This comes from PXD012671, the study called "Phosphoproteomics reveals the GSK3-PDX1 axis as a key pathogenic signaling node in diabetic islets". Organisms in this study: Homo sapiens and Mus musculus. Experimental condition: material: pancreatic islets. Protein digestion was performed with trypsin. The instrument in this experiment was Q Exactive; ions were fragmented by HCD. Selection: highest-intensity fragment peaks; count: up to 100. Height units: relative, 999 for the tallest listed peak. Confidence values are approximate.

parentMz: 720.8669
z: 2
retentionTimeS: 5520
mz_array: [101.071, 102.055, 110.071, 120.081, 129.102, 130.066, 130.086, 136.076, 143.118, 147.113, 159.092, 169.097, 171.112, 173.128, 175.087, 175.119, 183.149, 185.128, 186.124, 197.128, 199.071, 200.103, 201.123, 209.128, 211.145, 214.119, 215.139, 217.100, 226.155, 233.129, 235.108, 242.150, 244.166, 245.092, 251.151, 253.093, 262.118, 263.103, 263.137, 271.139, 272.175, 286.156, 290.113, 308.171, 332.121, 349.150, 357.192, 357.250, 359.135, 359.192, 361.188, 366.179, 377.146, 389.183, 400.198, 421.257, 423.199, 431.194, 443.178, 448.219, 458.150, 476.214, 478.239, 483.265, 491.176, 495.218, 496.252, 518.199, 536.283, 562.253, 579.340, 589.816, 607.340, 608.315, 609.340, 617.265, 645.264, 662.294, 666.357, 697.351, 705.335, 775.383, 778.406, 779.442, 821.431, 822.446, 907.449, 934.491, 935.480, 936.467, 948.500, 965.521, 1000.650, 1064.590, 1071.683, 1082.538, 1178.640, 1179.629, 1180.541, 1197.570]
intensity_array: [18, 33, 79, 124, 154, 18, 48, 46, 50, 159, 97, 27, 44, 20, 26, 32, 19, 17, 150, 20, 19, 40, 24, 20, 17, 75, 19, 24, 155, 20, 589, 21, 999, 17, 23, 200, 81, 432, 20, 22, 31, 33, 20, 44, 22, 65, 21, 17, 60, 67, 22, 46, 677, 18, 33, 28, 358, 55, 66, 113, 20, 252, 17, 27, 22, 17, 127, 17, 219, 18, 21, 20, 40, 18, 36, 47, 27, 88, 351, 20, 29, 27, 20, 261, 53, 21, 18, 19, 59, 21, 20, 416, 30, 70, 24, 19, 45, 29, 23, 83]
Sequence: DFNVWIGLHDPK (very high)
PTMs: none | Formula: C68H97N17O18 | Monoisotopic mass: 1439.7197 Da | Precursor mass error: -0.3 ppm | Matched intensity: 82% | Cleavages seen: 10 of 11 | Taxon: Homo sapiens | Residues the ladder does not order: D1-F2
Identified fragments: 147.11 y1 +K; 244.17 y2 +P; 359.19 y3 +D; 496.25 y4 +H; 609.34 y5 +L; 666.36 y6 +G; 779.44 y7 +I; 965.52 y8 +W; 483.27 y8 2+; 1064.59 y9 +V; 1178.64 y10 +N; 589.82 y10 2+; 263.10 b2 +DF; 377.15 b3 +N; 476.21 b4 +V; 662.29 b5 +W; 775.38 b6 +I; 1082.54 b9 +GLH; 1197.57 b10 +D; 129.10 y1-H2O; 130.09 y1-NH3; 226.16 y2-H2O; 478.24 y4-H2O; 948.50 y8-NH3; 245.09 b2-H2O; 359.14 b3-H2O; 645.26 b5-NH3; 1180.54 b10-NH3; 235.11 a2; 349.15 a3; 448.22 a4; 143.12 int IG-CO; 171.11 int IG; 186.12 int NV-CO; 214.12 int NV; 251.15 int LH; 253.09 int HD; 262.12 int FN; 286.16 int VW; 308.17 int GLH; 357.19 int WIG; 361.19 int FNV; 366.18 int LHD; 400.20 int NVW; 421.26 int IGLH; 423.20 int GLHD; 110.07 imm(H); 120.08 imm(F); 159.09 imm(W)